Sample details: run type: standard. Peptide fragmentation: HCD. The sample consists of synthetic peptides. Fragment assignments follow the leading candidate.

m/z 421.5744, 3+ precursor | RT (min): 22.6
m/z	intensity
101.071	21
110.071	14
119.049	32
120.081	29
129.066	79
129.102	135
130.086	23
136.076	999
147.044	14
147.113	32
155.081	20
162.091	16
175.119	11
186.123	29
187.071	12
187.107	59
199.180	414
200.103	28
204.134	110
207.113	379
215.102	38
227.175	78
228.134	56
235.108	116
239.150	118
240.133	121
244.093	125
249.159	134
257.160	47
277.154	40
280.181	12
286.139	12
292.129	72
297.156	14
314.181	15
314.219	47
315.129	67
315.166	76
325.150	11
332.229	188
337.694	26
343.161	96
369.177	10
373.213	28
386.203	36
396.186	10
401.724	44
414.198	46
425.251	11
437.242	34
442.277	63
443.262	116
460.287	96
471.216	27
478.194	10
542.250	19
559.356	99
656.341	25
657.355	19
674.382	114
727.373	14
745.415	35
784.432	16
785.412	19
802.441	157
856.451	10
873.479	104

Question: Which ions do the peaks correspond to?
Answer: 147.113 y1 +K | 204.134 y2 +G | 332.229 y3 +K | 460.287 y4 +Q | 559.356 y5 +V | 280.181 y5 2+ | 674.382 y6 +D | 337.694 y6 2+ | 745.415 y7 +A | 373.213 y7 2+ | 802.441 y8 +G | 401.724 y8 2+ | 873.479 y9 +A | 437.242 y9 2+ | 227.175 b2 +LL | 129.102 y1-H2O | 130.086 y1-NH3 | 186.123 y2-H2O | 187.107 y2-NH3 | 314.219 y3-H2O | 442.277 y4-H2O | 657.355 y6-NH3 | 784.432 y8-H2O | 856.451 y9-NH3 | 443.262 b4-H2O | 785.412 b8-H2O | 199.180 a2 | 129.066 int(AG) | 187.071 int(AD) | 200.103 int(AGA) | 207.113 int(YA-CO) | 215.102 int(DV) | 228.134 int(VQ) | 235.108 int(YA) | 244.093 int(GAD) | 249.159 int(LY-CO) | 257.160 int(QK) | 277.154 int(LY) | 286.139 int(ADV) | 292.129 int(YAG) | 314.181 int(QKG) | 315.129 int(AGAD) | 343.161 int(DVQ) | 414.198 int(ADVQ) | 101.071 imm. Q | 136.076 imm. Y

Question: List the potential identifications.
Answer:
1. LLYAGADVQKGK (near certain, 99%)

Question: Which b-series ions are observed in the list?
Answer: b2.

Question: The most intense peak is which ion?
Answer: Identity of m/z 136.076: imm. Y - the immonium ion of tyrosine.